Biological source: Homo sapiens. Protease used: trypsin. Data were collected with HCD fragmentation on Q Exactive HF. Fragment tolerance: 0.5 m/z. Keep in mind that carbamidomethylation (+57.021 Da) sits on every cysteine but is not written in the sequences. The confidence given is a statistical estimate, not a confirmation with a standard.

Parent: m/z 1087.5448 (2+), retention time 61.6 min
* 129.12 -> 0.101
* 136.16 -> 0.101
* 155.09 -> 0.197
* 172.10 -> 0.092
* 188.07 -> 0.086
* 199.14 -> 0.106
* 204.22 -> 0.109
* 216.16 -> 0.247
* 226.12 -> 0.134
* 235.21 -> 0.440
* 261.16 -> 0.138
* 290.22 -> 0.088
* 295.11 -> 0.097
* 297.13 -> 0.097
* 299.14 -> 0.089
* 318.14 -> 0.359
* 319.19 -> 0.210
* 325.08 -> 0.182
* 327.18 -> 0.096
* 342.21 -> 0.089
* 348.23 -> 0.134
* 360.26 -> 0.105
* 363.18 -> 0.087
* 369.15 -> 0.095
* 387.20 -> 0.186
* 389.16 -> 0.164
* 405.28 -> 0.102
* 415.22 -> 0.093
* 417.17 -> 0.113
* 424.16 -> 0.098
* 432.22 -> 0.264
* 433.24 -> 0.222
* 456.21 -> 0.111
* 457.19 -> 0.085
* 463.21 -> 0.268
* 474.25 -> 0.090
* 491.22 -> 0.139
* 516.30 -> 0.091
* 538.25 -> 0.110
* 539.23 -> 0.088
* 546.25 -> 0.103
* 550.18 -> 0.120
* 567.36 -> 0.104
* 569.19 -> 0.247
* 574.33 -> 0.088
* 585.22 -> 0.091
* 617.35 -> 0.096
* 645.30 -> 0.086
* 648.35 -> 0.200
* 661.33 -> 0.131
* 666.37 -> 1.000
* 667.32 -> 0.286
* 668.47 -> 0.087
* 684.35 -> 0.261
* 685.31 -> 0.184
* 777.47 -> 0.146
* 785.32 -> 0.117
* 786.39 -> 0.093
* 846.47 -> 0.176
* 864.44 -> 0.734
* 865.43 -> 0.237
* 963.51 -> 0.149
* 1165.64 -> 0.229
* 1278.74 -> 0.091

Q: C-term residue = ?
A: K (lysine).

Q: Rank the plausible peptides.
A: NTNGSQFFITTVPTPHLDGK (high, 99%)

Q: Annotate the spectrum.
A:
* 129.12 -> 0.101 y1-H2O+
* 136.16 -> 0.101 ?
* 155.09 -> 0.197 ?
* 172.10 -> 0.092 ?
* 188.07 -> 0.086 a2+
* 199.14 -> 0.106 b2-NH3+
* 204.22 -> 0.109 y2+
* 216.16 -> 0.247 b2+
* 226.12 -> 0.134 ?
* 235.21 -> 0.440 ?
* 261.16 -> 0.138 ?
* 290.22 -> 0.088 ?
* 295.11 -> 0.097 ?
* 297.13 -> 0.097 ?
* 299.14 -> 0.089 ?
* 318.14 -> 0.359 ?
* 319.19 -> 0.210 y3+
* 325.08 -> 0.182 ?
* 327.18 -> 0.096 ?
* 342.21 -> 0.089 ?
* 348.23 -> 0.134 ?
* 360.26 -> 0.105 ?
* 363.18 -> 0.087 ?
* 369.15 -> 0.095 b4-H2O+
* 387.20 -> 0.186 b4+
* 389.16 -> 0.164 ?
* 405.28 -> 0.102 ?
* 415.22 -> 0.093 y4-NH3+
* 417.17 -> 0.113 ?
* 424.16 -> 0.098 ?
* 432.22 -> 0.264 y4+
* 433.24 -> 0.222 ?
* 456.21 -> 0.111 b5-H2O+
* 457.19 -> 0.085 ?
* 463.21 -> 0.268 ?
* 474.25 -> 0.090 b5+
* 491.22 -> 0.139 ?
* 516.30 -> 0.091 ?
* 538.25 -> 0.110 ?
* 539.23 -> 0.088 ?
* 546.25 -> 0.103 ?
* 550.18 -> 0.120 ?
* 567.36 -> 0.104 ?
* 569.19 -> 0.247 y5+
* 574.33 -> 0.088 a6+ or y11-H2O++
* 585.22 -> 0.091 b6-NH3+
* 617.35 -> 0.096 ?
* 645.30 -> 0.086 ?
* 648.35 -> 0.200 y6-H2O+
* 661.33 -> 0.131 ?
* 666.37 -> 1.000 y6+
* 667.32 -> 0.286 y6+ M+1
* 668.47 -> 0.087 ?
* 684.35 -> 0.261 ?
* 685.31 -> 0.184 ?
* 777.47 -> 0.146 ?
* 785.32 -> 0.117 ?
* 786.39 -> 0.093 ?
* 846.47 -> 0.176 y8-H2O+
* 864.44 -> 0.734 y8+
* 865.43 -> 0.237 y8+ M+1
* 963.51 -> 0.149 y9+
* 1165.64 -> 0.229 y11+
* 1278.74 -> 0.091 y12+